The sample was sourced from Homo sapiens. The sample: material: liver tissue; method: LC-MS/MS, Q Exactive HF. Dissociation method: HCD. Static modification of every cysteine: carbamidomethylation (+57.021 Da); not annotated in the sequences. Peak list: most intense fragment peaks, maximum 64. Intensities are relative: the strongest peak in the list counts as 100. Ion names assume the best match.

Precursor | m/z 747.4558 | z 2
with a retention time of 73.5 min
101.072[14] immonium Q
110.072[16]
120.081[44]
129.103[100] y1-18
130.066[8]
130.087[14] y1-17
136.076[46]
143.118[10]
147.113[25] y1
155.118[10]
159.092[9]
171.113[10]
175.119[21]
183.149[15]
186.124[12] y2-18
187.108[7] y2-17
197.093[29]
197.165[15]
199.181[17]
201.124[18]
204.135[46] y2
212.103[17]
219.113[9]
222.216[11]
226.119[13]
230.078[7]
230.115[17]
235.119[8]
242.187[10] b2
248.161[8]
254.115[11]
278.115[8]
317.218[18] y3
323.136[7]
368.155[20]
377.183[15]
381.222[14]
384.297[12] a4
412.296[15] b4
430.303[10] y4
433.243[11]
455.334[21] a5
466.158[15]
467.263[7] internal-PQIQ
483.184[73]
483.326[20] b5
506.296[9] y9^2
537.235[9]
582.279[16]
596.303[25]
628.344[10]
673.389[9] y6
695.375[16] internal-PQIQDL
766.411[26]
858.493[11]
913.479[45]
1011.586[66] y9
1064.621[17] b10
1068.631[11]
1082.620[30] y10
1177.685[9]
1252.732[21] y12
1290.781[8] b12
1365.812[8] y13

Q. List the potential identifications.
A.
1. KLGIAPQIQDLLGK (confidence 99%)

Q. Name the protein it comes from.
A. Ras GTPase-activating-like protein IQGAP2 (IQGAP2, Q13576), residues 158 to 171.

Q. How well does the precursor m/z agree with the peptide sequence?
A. Error -0.4 ppm vs. calculated m/z 747.4561.

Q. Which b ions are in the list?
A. b2, b4, b5, b10 and b12.